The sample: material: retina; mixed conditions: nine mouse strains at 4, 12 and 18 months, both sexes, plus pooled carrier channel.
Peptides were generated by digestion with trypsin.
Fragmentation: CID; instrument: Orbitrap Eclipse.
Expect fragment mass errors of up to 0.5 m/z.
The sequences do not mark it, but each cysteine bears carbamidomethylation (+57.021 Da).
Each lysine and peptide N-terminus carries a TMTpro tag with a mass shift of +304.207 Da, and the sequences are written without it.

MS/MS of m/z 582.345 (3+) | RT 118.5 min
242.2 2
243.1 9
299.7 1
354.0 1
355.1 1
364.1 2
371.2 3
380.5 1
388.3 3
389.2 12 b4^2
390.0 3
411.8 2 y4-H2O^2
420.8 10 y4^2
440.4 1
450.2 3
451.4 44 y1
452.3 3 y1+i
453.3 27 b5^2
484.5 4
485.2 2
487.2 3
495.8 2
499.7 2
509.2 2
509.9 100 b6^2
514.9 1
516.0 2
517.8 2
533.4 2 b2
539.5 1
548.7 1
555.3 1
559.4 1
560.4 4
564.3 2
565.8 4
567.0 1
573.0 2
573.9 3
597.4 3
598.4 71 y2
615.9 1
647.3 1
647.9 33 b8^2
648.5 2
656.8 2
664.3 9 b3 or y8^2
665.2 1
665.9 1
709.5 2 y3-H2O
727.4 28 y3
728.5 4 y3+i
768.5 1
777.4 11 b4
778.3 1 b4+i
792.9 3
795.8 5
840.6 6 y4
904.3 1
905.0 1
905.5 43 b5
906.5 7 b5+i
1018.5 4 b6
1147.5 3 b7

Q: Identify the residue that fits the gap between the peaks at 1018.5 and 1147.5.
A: Taking the difference yields 129.0, in agreement with glutamate (E), residue mass 129.0.

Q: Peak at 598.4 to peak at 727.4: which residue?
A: The interval measures 129.0 and matches glutamate (E), residue mass 129.0.

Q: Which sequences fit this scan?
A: IDMLQIEFK
Confidence: high

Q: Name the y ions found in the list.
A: y1, y2, y3 and y4.

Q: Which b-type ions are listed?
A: b2, b4, b5, b6, b7 and b8.

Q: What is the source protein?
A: Peripherin-2 (Prph2, P15499), residues 156 to 164.

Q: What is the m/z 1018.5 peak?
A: The ion b6 gives the peak at m/z 1018.5; it corresponds to the first 6 residues (IDMLQI), charge 1+.